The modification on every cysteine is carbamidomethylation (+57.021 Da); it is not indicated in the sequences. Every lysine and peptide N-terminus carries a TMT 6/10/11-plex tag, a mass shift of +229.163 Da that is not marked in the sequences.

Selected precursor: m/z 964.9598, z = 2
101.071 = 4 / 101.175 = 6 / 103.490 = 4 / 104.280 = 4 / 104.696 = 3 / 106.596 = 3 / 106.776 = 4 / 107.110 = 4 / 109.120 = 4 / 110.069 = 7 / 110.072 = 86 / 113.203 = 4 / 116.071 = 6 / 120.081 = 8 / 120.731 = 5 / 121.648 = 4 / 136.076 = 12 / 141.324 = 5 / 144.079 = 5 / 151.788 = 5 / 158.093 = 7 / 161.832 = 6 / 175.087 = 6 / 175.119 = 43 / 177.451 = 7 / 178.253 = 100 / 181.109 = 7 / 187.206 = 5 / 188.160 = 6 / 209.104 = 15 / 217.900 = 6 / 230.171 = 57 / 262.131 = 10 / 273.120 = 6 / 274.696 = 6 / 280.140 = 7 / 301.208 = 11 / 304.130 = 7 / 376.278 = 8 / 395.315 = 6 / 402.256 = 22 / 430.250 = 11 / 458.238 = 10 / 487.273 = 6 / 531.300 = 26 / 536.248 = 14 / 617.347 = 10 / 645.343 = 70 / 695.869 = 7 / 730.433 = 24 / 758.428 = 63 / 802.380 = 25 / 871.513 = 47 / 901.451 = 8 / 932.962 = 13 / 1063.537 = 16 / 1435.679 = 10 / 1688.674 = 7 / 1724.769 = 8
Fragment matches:
175.119 y1
301.208 b1
430.250 b2
487.273 b3
802.380 b6
901.451 b7
158.093 y1-NH3
1063.537 y9-CH4SO
402.256 a2
932.962 p-CH4SO(2+)
101.071 immonium Q
120.081 immonium F
230.171 tag ion
Shortlist:
1. AEGAEDVIGM[+15.9949]FCQTR (prob. 90%)
Precursor mass error: +4.1 ppm
Share of listed intensity explained: 26%
Bonds covered: 6 of 14
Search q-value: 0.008
Protein: Glutamyl-tRNA(Gln) amidotransferase subunit A (gatA, B8FP46)
Residues: 333-347
Precursor neutral mass: 1927.905 Da
Stretches of unproven order: A4-D6, I8-T14

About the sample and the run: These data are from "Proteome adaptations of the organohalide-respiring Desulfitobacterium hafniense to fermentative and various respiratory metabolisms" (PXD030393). Sample origin: Desulfitobacterium hafniense DCB-2. Experimental condition: strain: DCB-2; material: cells; extract: OFF-Gel peptide fraction; fraction: 01. For digestion, trypsin was used. Spectra from Orbitrap Fusion Lumos, fragmentation method HCD.